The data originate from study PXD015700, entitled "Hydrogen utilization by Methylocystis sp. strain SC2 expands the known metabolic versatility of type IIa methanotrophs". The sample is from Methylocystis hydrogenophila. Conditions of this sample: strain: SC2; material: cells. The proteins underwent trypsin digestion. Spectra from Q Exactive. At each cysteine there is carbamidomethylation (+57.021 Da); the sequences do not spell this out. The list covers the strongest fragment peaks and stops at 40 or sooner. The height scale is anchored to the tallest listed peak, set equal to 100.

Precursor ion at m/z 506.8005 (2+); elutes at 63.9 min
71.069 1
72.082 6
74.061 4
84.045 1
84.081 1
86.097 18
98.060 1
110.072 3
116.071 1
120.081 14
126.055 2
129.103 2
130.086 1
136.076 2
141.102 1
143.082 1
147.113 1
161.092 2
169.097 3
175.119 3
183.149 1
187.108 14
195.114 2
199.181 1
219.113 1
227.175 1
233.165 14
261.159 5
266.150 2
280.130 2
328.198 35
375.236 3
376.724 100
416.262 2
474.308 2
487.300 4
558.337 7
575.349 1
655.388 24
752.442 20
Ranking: {"LFPPAAAIGR": "99%"}
Bonds covered: 6 of 9; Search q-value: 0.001; Protein: Cytochrome P450 (cyc, A0A9W6LQL1); Location: 325-334; Precursor neutral mass: 1011.586 Da
Peaks accounted for:
71.069 1 ?
72.082 6 ?
74.061 4 ?
84.045 1 ?
84.081 1 ?
86.097 18 Imm-L/I
98.060 1 ?
110.072 3 ?
116.071 1 ?
120.081 14 Imm-F
126.055 2 ?
129.103 2 ?
130.086 1 ?
136.076 2 ?
141.102 1 int. PA-CO
143.082 1 int. AA
147.113 1 ?
161.092 2 ?
169.097 3 int. PA
175.119 3 y1
183.149 1 ?
187.108 14 ?
195.114 2 int. PP
199.181 1 ?
219.113 1 ?
227.175 1 ?
233.165 14 a2
261.159 5 b2
266.150 2 int. PPA
280.130 2 ?
328.198 35 y7^2+
375.236 3 ?
376.724 100 y8^2+
416.262 2 y4
474.308 2 ?
487.300 4 y5
558.337 7 y6
575.349 1 ?
655.388 24 y7
752.442 20 y8